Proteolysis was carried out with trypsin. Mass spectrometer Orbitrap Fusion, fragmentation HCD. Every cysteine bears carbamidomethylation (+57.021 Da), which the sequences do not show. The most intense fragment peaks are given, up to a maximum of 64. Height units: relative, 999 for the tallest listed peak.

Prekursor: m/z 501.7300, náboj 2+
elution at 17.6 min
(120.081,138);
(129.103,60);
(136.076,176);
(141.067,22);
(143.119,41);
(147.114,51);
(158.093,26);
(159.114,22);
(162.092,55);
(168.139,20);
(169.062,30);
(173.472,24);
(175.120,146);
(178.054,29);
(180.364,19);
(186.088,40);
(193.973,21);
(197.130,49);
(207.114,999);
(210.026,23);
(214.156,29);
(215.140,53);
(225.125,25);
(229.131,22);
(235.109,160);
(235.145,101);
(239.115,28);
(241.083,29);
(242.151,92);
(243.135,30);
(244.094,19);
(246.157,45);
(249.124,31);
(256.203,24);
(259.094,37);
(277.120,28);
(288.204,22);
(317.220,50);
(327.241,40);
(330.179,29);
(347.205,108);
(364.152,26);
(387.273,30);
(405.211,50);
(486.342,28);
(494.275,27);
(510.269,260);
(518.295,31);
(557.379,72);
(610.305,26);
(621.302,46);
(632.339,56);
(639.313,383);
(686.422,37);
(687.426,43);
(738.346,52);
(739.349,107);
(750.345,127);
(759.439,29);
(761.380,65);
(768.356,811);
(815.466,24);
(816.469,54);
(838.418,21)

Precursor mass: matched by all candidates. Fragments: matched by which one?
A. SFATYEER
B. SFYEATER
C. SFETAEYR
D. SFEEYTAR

D, peptide SFEEYTAR. Series b and y, matched ions: 3 for A, 4 for B, 5 for C and 8 for D.

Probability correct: 99%
Fragment annotation:
207.114 → a2
768.356 → y6
639.313 → y5
510.269 → y4
136.076 → imm(Y)
235.109 → b2
175.120 → y1
120.081 → imm(F)
750.345 → y6-H2O
347.205 → y3
621.302 → y5-H2O
246.157 → y2
259.094 → int. EE
249.124 → int. FE-CO
330.179 → y3-NH3
241.083 → int. EE-H2O
277.120 → int. FE
158.093 → y1-NH3
364.152 → b3
229.131 → y2-NH3